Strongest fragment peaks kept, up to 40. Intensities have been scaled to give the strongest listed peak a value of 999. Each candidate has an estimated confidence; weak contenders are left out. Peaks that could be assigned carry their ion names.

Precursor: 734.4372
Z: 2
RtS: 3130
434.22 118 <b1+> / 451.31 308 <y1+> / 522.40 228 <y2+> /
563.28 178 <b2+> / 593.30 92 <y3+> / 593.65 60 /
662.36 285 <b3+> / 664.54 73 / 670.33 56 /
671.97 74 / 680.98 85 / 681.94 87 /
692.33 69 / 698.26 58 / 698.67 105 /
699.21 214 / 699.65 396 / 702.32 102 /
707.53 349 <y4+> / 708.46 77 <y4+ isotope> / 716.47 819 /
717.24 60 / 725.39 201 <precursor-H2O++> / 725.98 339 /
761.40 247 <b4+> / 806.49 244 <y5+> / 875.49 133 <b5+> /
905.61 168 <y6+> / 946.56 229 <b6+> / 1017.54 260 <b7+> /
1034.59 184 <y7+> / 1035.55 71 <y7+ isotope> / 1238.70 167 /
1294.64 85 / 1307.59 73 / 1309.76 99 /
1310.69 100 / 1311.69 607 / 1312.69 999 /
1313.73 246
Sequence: (+304.21)-EEVVNAAK(+304.21) (confidence 0.99)
PTMs: a TMTpro tag on the N-terminus and a TMTpro tag on K8 | Elemental formula: C52[13C]14H112N12[15N]4O20 | Matched intensity: 40% | Bond coverage: 7 of 7 | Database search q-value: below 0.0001 | Residues whose order the peaks leave open: none

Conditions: Source species: Streptomyces formicae. Experimental condition: material: whole-cell biomass; medium: SFM agar; time: 5 days growth. Proteolytic enzyme: trypsin. Precursors were fragmented using CID; instrument: Orbitrap Eclipse. Fragment tolerance: 0.5 m/z.